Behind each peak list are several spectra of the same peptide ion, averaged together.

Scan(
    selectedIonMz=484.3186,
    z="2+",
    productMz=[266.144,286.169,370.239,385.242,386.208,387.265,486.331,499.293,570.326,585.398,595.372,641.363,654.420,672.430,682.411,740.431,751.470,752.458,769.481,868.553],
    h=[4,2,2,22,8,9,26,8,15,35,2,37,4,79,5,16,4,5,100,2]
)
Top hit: VVPSVVVLR
Confidence: 0.99
Elemental formula: C45H82N12O11
Intensity explained: 76%
Cleavages seen: 6 of 8
Stretches of unproven order: V7-R9
Fragment assignments: y7 = 769.48 | y6 = 672.43 | y5 = 585.40 | y4 = 486.33 | y7 2+ = 385.24 | y3 = 387.27 | y7-NH3 = 752.46 | y6-H2O = 654.42 | y7-H2O = 751.47 | int. PSVVVL = 595.37 | int. SVV = 286.17 | y8 = 868.55 | y3-NH3 = 370.24

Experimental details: The sample derives from Zea mays. The experiment used CID for fragmentation.